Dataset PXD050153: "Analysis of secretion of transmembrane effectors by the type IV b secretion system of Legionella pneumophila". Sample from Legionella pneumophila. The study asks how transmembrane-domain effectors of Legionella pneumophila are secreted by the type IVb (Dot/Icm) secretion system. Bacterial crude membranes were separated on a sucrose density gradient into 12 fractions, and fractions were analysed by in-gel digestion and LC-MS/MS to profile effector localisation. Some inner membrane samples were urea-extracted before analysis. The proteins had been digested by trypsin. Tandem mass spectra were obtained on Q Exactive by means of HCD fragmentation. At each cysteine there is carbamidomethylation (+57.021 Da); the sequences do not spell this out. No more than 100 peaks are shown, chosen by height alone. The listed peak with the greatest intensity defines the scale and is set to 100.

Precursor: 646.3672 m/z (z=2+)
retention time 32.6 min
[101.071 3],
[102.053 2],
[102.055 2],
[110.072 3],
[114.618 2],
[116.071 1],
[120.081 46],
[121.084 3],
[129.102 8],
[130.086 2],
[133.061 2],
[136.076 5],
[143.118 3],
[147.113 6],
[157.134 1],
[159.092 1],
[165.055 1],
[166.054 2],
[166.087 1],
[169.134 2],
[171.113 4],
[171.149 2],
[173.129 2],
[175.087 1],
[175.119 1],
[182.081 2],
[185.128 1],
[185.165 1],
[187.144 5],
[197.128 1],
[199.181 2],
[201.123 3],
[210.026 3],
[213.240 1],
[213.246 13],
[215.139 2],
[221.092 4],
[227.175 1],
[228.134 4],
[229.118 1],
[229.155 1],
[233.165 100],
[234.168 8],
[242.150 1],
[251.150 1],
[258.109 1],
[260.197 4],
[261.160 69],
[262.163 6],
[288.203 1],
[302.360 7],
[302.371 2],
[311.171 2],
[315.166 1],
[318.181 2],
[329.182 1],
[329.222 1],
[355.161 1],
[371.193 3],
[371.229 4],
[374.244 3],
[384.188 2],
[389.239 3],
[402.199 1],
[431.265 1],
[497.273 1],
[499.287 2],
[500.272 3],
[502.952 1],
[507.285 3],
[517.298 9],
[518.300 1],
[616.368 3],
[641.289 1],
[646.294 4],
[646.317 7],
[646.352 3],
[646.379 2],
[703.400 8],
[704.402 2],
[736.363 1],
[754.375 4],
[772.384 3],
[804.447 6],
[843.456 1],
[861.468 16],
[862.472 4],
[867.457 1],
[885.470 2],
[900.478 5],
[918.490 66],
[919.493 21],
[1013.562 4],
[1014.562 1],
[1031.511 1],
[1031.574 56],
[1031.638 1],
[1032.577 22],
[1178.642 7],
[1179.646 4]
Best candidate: IFLGGTSVQELK [99%]
PTMs: none
Precursor mass error: +1.2 ppm
Backbone bonds with an ion: 11 of 11
Observed mass: 1290.720 Da
Assigned peaks:
a2	233.165
b2	261.160
y9	918.490
y10	1031.574
Imm-F	120.081
y10 iso1	1032.577
y9 iso1	919.493
y8	861.468
y4	517.298
y6	703.400
a2 iso1	234.168
y1-H2O	129.102
y11	1178.642
b2 iso1	262.163
y1	147.113
y7	804.447
y9-H2O	900.478
int LG	171.113
y2	260.197
y10-H2O	1013.562
int VQ	228.134
y3-H2O	371.229
y8 iso1	862.472
y11 iso1	1179.646
int LG-CO	143.118
int QEL	371.193
b3	374.244
y5	616.368
y3	389.239
y10-H2O²⁺	507.285
y4-NH3	500.272
Imm-F iso1	121.084
Imm-Q	101.071
y6 iso1	704.402
y4-H2O	499.287
y1-NH3	130.086
int FLG	318.181
Imm-E	102.055
b4	431.265
y8-H2O	843.456
int QE	258.109
int LGGT	329.182
y4 iso1	518.300
int SVQ	315.166
y10-H2O iso1	1014.562